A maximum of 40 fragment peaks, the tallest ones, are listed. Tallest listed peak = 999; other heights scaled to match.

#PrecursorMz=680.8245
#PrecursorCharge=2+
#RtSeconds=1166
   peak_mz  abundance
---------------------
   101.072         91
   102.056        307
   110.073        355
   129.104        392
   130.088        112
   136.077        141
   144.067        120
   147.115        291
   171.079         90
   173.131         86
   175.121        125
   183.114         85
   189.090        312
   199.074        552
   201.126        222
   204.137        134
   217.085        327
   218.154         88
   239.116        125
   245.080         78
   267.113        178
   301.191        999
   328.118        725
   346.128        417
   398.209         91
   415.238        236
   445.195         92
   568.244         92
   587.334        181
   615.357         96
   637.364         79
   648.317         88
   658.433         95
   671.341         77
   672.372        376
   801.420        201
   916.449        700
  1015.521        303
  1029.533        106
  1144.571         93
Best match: DTEVDEGSLNPGK (secure)
PTMs: none
Calculated mass: 1359.6154 Da
Error: +14.0 ppm
Share of listed intensity explained: 78%
Bond coverage: 10 of 12
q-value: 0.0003
Measured neutral mass: 1359.634 Da
Peptide ends: one end was not made by the enzyme
Assignments: immonium E 102.056; y1-H2O 129.104; y1-NH3 130.088; y1 147.115; int. SL-CO 173.131; int. SL-H2O 183.114; a2 189.090; b2-H2O 199.074; int. SL 201.126; y2 204.137; b2 217.085; int. DE 245.080; y3 301.191; b3-H2O 328.118; b3 346.128; y4-NH3 398.209; y4 415.238; b4 445.195; y6 615.357; y7 672.372; y8 801.420; y9 916.449; y10 1015.521; y11 1144.571

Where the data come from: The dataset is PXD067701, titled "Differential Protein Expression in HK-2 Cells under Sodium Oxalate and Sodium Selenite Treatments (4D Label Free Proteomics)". The sample under study is from Homo sapiens. Enzyme used for proteolysis: trypsin. MS2 spectra: HCD, acquired on Q Exactive.